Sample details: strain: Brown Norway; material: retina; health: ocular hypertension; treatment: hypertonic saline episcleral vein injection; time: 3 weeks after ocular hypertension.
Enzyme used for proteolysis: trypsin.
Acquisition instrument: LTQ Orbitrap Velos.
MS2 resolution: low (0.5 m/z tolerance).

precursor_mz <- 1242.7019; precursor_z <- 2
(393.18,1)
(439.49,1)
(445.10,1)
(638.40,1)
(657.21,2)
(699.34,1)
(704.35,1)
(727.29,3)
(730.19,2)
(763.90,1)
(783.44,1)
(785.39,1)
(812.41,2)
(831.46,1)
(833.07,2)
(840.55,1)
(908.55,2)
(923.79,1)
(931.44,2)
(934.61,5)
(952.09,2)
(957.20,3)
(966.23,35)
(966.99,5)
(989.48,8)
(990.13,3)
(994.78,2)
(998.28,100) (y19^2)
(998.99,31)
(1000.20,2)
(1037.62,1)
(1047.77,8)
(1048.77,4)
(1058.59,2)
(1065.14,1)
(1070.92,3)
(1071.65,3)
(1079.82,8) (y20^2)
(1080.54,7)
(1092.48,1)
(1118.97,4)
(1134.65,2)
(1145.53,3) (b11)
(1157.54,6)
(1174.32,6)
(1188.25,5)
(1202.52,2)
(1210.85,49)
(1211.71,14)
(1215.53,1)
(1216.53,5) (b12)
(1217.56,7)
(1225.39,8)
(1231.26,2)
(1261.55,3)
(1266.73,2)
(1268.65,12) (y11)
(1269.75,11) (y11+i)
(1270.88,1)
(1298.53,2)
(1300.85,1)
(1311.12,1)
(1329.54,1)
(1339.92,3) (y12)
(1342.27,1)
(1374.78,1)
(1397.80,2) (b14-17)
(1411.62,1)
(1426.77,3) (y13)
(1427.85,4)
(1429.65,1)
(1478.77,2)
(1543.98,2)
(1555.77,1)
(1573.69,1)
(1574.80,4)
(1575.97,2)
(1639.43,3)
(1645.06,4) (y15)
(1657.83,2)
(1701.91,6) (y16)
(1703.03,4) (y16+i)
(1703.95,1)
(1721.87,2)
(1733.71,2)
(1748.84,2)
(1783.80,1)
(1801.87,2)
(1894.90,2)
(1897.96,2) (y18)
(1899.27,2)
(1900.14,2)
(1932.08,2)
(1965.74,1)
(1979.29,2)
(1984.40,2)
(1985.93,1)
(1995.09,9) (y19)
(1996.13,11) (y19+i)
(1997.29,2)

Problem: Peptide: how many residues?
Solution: Residue count: 23.

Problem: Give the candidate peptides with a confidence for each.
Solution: VQVYPPVGAM(ox)SAPTQLQLSLLKK - 99%

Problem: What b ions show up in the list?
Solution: b11 and b12.

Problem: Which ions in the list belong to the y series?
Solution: y11, y12, y13, y15, y16, y18, y19 and y20.

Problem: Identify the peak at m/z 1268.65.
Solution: Ion y11 is the peak at m/z 1268.65: the last 11 residues (PTQLQLSLLKK), charge 1+.

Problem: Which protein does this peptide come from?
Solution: S-arrestin (Sag, P15887), residues 89 to 111 (other genes whose proteins hold it: 1).